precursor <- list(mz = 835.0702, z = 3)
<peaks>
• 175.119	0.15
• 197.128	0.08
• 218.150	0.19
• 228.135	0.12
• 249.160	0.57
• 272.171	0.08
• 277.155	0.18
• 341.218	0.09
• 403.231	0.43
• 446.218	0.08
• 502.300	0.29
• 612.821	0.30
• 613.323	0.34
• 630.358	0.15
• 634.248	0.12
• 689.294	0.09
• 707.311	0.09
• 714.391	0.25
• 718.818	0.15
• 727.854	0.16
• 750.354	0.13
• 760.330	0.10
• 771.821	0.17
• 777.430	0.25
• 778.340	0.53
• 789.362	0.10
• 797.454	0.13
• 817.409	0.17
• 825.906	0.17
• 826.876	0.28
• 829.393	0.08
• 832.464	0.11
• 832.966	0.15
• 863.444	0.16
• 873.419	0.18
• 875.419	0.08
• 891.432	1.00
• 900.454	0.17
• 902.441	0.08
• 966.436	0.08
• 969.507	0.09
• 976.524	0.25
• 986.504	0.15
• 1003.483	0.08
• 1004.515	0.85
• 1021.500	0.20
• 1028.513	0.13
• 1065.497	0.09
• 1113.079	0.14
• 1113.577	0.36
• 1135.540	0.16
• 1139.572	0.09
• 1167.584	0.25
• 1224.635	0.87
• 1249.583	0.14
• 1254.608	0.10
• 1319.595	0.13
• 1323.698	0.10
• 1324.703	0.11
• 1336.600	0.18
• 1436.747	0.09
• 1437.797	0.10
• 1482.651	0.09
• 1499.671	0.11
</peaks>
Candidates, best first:
- TSRPENAIIYSNNEDFQVGQAK, carrying a sodium ion in place of a proton (+21.982 Da) at an undetermined site [0.90]
Measured neutral mass: 2502.189 Da
Peak annotations: y2 = 218.150, internal QV = 228.135, internal IY-CO = 249.160, internal IY = 277.155, y4 = 403.231, b8^2 = 446.218, y5 = 502.300, y6-NH3 = 613.323, y6 = 630.358, b6-H2O = 689.294, b6 = 707.311, y13^2 = 750.354, b7-H2O = 760.330, y7 = 777.430, b7 = 778.340, precursor-NH3^3 = 829.393, b8-H2O = 873.419, y8-NH3 = 875.419, b8 = 891.432, a9 = 976.524, b9-H2O = 986.504, y9-H2O = 1003.483, b9 = 1004.515, y9 = 1021.500, y10 = 1135.540, b10 = 1167.584, y11 = 1249.583, b11 = 1254.608, y12-NH3 = 1319.595, y12 = 1336.600, y13-NH3 = 1482.651, y13 = 1499.671

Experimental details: The sample was prepared from Mus musculus. The sample: strain: C57BL/6; material: jejunum enterocytes. Proteolysis: trypsin. Ion dissociation was performed by HCD.